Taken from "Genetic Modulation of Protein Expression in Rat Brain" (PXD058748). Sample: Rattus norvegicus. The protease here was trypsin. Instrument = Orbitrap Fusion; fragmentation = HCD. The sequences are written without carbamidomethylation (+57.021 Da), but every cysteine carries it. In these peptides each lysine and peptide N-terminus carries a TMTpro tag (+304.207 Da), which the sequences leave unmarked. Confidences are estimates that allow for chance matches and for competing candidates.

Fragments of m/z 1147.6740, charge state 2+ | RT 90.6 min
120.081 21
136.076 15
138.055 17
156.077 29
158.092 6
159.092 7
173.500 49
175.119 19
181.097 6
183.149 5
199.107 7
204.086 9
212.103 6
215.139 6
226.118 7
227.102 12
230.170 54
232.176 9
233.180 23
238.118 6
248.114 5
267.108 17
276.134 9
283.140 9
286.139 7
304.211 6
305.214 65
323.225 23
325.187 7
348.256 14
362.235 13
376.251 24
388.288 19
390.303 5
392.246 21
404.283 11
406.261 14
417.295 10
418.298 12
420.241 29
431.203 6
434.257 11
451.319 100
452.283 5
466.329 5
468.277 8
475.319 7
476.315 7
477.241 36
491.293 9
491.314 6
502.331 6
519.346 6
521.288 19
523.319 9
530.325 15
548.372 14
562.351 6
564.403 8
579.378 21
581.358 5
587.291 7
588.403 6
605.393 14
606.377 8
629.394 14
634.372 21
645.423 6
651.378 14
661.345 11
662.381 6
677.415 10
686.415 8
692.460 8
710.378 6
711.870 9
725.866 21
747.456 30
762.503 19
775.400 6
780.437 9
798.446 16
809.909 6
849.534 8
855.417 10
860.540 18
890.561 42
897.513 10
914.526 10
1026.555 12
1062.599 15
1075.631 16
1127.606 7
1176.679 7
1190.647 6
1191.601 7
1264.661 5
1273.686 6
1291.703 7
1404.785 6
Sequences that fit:
1. DTILLSDQTLPTIQK - 99%
Modified residues: only the fixed ones
Chemical formula: C90[13C]14H178N20[15N]4O32
Precursor error: -2.4 ppm
Matched intensity: 31%
Bond coverage: 12 of 14
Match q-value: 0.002
Protein match: Coiled-coil domain containing 149 (Ccdc149, A0A8I6ARX4)
Species: Rattus norvegicus
Residues the ladder does not order: S6-D7, P11-T12
Peak identities:
451.319 → y1
579.378 → y2
692.460 → y3
890.561 → y5
420.241 → b1
521.288 → b2
634.372 → b3
747.456 → b4
860.540 → b5
1062.599 → b7
1190.647 → b8
1291.703 → b9
1404.785 → b10
562.351 → y2-NH3
1273.686 → b9-H2O
392.246 → a1
606.377 → a3
305.214 → tag ion